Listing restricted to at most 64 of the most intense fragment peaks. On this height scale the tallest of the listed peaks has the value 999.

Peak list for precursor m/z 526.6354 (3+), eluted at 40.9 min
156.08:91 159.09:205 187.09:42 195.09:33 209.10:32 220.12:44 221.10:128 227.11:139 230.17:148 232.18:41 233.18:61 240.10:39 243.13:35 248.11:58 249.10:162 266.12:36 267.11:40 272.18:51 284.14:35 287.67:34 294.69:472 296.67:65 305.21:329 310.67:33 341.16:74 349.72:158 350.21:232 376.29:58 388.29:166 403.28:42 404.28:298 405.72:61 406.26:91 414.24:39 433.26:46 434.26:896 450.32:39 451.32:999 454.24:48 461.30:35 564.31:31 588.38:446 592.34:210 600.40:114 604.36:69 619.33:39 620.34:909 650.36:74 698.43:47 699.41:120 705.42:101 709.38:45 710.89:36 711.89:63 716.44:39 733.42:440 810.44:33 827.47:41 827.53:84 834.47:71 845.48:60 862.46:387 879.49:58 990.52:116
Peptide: [TMTpro]-EWLEQHK[TMTpro] - 0.99
Formula: C60[13C]14H114N14[15N]4O19 | Calculated monoisotopic mass: 1576.8859 Da | Error: -1.0 ppm | Backbone bonds with an ion: 6 of 6 | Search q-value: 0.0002
Assigned peaks:
156.08 91 n/a
159.09 205 W immonium
187.09 42 n/a
195.09 33 n/a
209.10 32 n/a
220.12 44 n/a
221.10 128 n/a
227.11 139 n/a
230.17 148 n/a
232.18 41 n/a
233.18 61 n/a
240.10 39 n/a
243.13 35 internal-LE
248.11 58 n/a
249.10 162 n/a
266.12 36 internal-QH
267.11 40 n/a
272.18 51 n/a
284.14 35 n/a
287.67 34 n/a
294.69 472 y2(2+)
296.67 65 n/a
305.21 329 intact tag
310.67 33 n/a
341.16 74 n/a
349.72 158 n/a
350.21 232 y3-17(2+)
376.29 58 n/a
388.29 166 n/a
403.28 42 n/a
404.28 298 n/a
405.72 61 n/a
406.26 91 a1
414.24 39 y4-18(2+)
433.26 46 n/a
434.26 896 b1
450.32 39 n/a
451.32 999 y1
454.24 48 n/a
461.30 35 n/a
564.31 31 y6-17(2+)
588.38 446 y2
592.34 210 a2
600.40 114 n/a
604.36 69 n/a
619.33 39 n/a
620.34 909 b2
650.36 74 n/a
698.43 47 y3-18
699.41 120 y3-17
705.42 101 a3
709.38 45 n/a
710.89 36 n/a
711.89 63 n/a
716.44 39 y3
733.42 440 b3
810.44 33 n/a
827.47 41 y4-18
827.53 84 n/a
834.47 71 a4
845.48 60 y4
862.46 387 b4
879.49 58 n/a
990.52 116 b5

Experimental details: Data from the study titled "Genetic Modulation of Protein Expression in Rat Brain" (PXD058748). The sample originates from Rattus norvegicus. Experimental condition: material: whole brain. Protease: trypsin. Which instrument and fragmentation? Orbitrap Fusion and HCD.